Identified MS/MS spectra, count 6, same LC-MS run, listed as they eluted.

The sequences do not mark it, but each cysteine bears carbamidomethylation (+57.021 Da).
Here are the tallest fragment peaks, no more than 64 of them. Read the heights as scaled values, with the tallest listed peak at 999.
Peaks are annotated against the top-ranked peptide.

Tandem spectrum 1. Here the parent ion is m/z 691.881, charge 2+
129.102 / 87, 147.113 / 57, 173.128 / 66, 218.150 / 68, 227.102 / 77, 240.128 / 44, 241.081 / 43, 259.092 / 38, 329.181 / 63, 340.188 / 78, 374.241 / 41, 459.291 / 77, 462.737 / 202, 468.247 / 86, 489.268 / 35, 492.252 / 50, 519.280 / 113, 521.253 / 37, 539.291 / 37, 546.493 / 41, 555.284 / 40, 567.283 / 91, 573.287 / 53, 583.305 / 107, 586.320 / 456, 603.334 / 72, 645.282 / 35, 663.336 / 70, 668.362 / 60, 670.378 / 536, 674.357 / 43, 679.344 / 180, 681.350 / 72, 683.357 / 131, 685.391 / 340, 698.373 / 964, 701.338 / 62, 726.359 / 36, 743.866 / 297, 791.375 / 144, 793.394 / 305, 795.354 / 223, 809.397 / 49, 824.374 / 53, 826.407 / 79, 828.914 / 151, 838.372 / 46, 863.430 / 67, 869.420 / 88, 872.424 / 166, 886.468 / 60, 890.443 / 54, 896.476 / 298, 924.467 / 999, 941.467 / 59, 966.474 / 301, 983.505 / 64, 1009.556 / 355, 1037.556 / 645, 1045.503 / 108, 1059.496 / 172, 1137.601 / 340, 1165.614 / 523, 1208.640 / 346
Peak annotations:
* 147.113 = y1+
* 218.150 = y2+
* 459.291 = y4+
* 685.391 = y6+
* 698.373 = b6+
* 924.467 = b8+
* 462.737 = b8++
* 1037.556 = b9+
* 519.280 = b9++
* 1165.614 = b10+
* 583.305 = b10++
* 129.102 = y1-H2O+
* 329.181 = y3-NH3+
* 668.362 = y6-NH3+
* 567.283 = b5-H2O+
* 681.350 = b6-NH3+
* 670.378 = a6+
* 896.476 = a8+
* 1009.556 = a9+
* 227.102 = PE internal
* 340.188 = IPE internal
* 468.247 = PELQ internal
Hits:
* FRGHSIPELQAK: high
Modifications: none | Explained intensity: 55% | Order not fixed by the main ion series: F1-I6, P7-E8

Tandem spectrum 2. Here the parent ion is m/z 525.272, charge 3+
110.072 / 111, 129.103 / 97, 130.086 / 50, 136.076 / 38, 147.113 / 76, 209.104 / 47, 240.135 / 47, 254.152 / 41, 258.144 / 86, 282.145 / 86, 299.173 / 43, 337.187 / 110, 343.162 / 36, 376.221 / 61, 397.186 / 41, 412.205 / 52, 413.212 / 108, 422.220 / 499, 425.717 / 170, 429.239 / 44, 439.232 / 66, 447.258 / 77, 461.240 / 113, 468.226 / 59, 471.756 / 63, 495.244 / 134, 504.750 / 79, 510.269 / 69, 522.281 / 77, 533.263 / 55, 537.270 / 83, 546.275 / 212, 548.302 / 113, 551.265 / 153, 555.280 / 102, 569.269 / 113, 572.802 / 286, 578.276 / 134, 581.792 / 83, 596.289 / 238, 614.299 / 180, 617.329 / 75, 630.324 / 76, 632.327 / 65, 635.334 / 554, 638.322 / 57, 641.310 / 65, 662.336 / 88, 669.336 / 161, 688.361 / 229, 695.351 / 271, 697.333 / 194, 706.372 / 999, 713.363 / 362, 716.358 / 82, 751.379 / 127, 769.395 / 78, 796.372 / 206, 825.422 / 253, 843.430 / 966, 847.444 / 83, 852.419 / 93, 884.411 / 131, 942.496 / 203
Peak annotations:
* 147.113 = y1+
* 376.221 = y3+
* 447.258 = y4+
* 548.302 = y5+
* 635.334 = y6+
* 706.372 = y7+
* 843.430 = y8+
* 422.220 = y8++
* 942.496 = y9+
* 471.756 = y9++
* 522.281 = y10++
* 572.802 = y11++
* 638.322 = y12++
* 299.173 = b3+
* 129.103 = y1-H2O+
* 130.086 = y1-NH3+
* 258.144 = y2-NH3+
* 429.239 = y4-H2O+
* 617.329 = y6-H2O+
* 688.361 = y7-H2O+
* 825.422 = y8-H2O+
* 413.212 = y8-H2O++
* 282.145 = b3-NH3+
* 412.205 = b4-H2O+
* 614.299 = b6-H2O+
* 713.363 = b7-H2O+
* 425.717 = b8-H2O++
* 461.240 = b9-H2O++
* 504.750 = b10-H2O++
* 555.280 = b11-H2O++
* 641.310 = b13-H2O++
* 209.104 = HA internal
* 397.186 = HAST internal
* 439.232 = TTVH internal
* 110.072 = imm H
Hits:
* QGLMTTVHASTATQK: very high
Modifications: none | Explained intensity: 67% | Order not fixed by the main ion series: Q1-L3, T13-Q14

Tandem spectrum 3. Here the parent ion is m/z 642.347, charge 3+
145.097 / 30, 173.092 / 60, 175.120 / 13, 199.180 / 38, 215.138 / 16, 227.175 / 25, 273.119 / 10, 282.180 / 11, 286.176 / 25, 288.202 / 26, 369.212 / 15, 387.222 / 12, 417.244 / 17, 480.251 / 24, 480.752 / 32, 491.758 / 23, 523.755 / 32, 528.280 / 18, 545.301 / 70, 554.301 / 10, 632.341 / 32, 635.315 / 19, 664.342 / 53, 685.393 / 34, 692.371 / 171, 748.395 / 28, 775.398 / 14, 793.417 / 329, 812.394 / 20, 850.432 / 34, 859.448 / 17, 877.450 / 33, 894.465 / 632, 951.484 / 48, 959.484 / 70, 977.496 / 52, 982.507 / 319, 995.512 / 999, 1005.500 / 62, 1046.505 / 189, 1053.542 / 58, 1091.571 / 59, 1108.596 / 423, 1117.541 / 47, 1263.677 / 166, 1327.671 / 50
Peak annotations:
* 175.120 = y1+
* 812.394 = y6+
* 1046.505 = y8+
* 523.755 = y8++
* 1117.541 = y9+
* 1327.671 = y11+
* 664.342 = y11++
* 227.175 = b2+
* 635.315 = y5-CH4SO+
* 748.395 = y6-CH4SO+
* 982.507 = y8-CH4SO+
* 491.758 = y8-CH4SO++
* 1053.542 = y9-CH4SO+
* 1263.677 = y11-CH4SO+
* 632.341 = y11-CH4SO++
* 199.180 = a2+
Hits:
* IIVSGGAPLAPHIETFM[+15.9949]R: high
Modifications: oxidation on M17 | Explained intensity: 25% | Order not fixed by the main ion series: V3-A7, P8-L9, P11-H12, I13-M17

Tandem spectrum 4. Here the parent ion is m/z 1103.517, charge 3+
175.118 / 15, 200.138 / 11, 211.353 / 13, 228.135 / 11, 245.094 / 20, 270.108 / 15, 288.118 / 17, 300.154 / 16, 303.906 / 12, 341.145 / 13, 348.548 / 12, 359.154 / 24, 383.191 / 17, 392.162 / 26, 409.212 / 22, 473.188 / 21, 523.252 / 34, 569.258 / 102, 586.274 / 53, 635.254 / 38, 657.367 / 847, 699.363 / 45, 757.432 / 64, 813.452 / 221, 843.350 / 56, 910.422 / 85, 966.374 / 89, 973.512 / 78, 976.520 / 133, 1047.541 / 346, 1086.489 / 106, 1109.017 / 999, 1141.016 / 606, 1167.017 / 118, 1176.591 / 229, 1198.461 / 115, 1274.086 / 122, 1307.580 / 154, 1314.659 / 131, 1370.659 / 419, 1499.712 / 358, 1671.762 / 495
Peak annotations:
* 175.118 = y1+
* 657.367 = y7+
* 813.452 = y9+
* 976.520 = y10+
* 1047.541 = y11+
* 1176.591 = y12+
* 1370.659 = y14+
* 1499.712 = y15+
* 1671.762 = y17+
* 1141.016 = y22++
* 300.154 = b3+
* 586.274 = b6+
* 699.363 = b7+
* 1167.017 = b22++
* 1109.017 = y22-CH4SO++
* 383.191 = b4-H2O+
* 569.258 = b6-NH3+
* 245.094 = PM[+15.9949] internal
* 270.108 = GET-H2O internal
* 288.118 = GET internal
* 359.154 = GETA internal
* 392.162 = PM[+15.9949]F internal
Hits:
* IGETANITLDPM[+15.9949]FAFGDEGHEAYGVPGGASIR: high
Modifications: oxidation on M12 | Explained intensity: 81% | Order not fixed by the main ion series: I1-E3, T4-N6, T8-D10, P11-F15, G16-D17, G19-H20, G24-V25, P26-I31

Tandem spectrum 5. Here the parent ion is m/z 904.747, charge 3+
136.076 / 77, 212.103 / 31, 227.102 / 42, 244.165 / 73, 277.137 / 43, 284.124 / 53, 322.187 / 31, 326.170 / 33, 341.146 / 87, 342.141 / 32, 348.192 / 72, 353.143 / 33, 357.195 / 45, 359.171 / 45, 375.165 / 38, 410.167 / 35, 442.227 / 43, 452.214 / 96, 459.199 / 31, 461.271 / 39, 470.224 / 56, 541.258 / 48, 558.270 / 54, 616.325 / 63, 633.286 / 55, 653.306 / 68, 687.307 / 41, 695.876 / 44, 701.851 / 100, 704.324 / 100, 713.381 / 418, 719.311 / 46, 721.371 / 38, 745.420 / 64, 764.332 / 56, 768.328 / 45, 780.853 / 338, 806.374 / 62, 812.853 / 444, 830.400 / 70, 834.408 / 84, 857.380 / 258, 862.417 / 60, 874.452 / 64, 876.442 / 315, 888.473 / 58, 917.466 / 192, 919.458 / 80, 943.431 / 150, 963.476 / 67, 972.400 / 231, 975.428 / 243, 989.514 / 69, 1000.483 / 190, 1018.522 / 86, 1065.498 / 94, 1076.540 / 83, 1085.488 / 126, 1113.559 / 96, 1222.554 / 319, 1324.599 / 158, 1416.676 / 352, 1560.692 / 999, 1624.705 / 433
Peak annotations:
* 322.187 = y2+
* 857.380 = y7+
* 972.400 = y8+
* 1085.488 = y9+
* 1222.554 = y10+
* 764.332 = y13++
* 1624.705 = y14+
* 812.853 = y14++
* 975.428 = y17++
* 212.103 = b2+
* 359.171 = b3+
* 780.853 = y14-CH4SO++
* 342.141 = b3-NH3+
* 326.170 = PEV internal
* 653.306 = PM[+15.9949]GTHL internal
Hits:
* NPFEGFAPEVPM[+15.9949]GTHLDFGSDEFR: high
Modifications: oxidation on M12 | Explained intensity: 34% | Order not fixed by the main ion series: N1-P2, E4-A7, P8-V10, M12-T14, F18-E22, F23-R24

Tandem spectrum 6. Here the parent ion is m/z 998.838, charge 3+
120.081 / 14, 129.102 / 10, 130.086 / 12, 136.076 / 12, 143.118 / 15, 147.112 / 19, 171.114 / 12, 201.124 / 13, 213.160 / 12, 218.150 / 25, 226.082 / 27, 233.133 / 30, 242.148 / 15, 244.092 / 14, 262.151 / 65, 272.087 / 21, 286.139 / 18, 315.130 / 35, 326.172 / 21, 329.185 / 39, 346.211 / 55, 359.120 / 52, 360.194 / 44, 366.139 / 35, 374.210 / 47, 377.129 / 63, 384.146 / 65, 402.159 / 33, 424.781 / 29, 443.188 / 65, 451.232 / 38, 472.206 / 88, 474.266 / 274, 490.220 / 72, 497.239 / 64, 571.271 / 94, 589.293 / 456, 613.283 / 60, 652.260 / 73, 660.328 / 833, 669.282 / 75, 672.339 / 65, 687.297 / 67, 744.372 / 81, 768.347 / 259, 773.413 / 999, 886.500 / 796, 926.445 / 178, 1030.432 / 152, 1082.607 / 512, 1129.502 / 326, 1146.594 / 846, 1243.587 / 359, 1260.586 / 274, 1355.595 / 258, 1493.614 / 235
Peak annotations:
* 147.112 = y1+
* 218.150 = y2+
* 346.211 = y3+
* 474.266 = y5+
* 589.293 = y6+
* 660.328 = y7+
* 773.413 = y8+
* 886.500 = y9+
* 244.092 = b2+
* 402.159 = b4+
* 687.297 = b7+
* 1260.586 = b12+
* 129.102 = y1-H2O+
* 130.086 = y1-NH3+
* 201.124 = y2-NH3+
* 329.185 = y3-NH3+
* 226.082 = b2-H2O+
* 384.146 = b4-H2O+
* 497.239 = b5-H2O+
* 669.282 = b7-H2O+
* 768.347 = b8-H2O+
* 1030.432 = b10-H2O+
* 1129.502 = b11-H2O+
* 1243.587 = b12-NH3+
* 143.118 = LG-CO internal
* 171.114 = LG internal
* 213.160 = VI internal
* 286.139 = LGD internal
* 315.130 = ADGA internal
* 360.194 = LVM[+15.9949] internal
* 374.210 = M[+15.9949]LL internal
* 377.129 = SSSD internal
* 120.081 = imm F
Hits:
* ENGTLGDVFDVISSSDLVM[+15.9949]LLIADGAQAK: high
Modifications: oxidation on M19 | Explained intensity: 65% | Order not fixed by the main ion series: E1-N2, G3-T4, L5-D7, V8-I12, S13-L20, G25-A26

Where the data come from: Origin (species): Polytomella sp. SAG 198.80. Total cell proteins stacked in 12% SDS-PAGE, in-gel trypsin digestion; nanoLC-MS/MS on Ultimate 3000 RSLCnano with C18 column (80 min gradient) and Q Exactive HF; label-free MS1 quantification. Recorded for this sample: strain: SAG 198.80; material: cells; medium: HBP medium with butyrate (1 gC/L); time: exponential growth phase. Digestion: trypsin. Measured on Q Exactive HF.